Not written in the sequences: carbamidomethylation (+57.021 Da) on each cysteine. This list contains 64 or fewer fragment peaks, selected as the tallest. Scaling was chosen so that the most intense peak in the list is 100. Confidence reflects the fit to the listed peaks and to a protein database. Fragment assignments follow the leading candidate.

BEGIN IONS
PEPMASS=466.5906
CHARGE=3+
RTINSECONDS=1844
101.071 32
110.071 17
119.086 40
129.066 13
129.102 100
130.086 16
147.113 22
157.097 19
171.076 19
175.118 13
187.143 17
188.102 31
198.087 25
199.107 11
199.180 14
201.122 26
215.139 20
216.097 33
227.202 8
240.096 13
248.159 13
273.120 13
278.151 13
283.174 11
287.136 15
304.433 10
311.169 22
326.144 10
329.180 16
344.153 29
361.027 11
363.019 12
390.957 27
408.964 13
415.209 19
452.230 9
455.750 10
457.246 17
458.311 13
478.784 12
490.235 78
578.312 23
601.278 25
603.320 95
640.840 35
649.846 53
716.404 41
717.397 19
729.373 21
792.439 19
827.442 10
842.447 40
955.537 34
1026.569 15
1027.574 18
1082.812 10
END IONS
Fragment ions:
147.113,y1 +K
278.151,y2 +M
415.209,y3 +H
601.278,y5 +AD
729.373,y6 +K
842.447,y7 +I
955.537,y8 +I
1026.569,y9 +A
649.846,y12++ +GSQ
157.097,b2 +VG
130.086,y1-NH3
640.840,y12-H2O++
129.102,a2
273.120,internal-GSQ
287.136,internal-SQA
344.153,internal-GSQA
101.071,immonium Q
110.071,immonium H
1027.574,y9 M+1
Putative peptide: VGSQAIIKADHMK
P(correct): 99%
Runners-up: n/a
Formula: C60H104N18O18S
Calculated mass: 1396.7497 Da
Precursor error: +0.2 ppm
Share of listed intensity explained: 41%
Bond coverage: 10 of 12
Protein match: DUF1541 domain-containing protein (BATR1942_16685, A0ABN3ZDQ4)
Organism: Bacillus atrophaeus
Precursor neutral mass: 1396.750 Da
Stretches of unproven order: S3-Q4, A9-D10

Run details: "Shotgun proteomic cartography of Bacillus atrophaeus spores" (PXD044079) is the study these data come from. Taxonomy: Bacillus atrophaeus ATCC 9372. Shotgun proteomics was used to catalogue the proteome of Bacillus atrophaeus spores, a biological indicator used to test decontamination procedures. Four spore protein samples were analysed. Sample details: strain: ATCC 9372; material: spores; extract: SDS-PAGE single band, trypsin digest. The proteins underwent trypsin digestion. Data were collected on Q Exactive HF.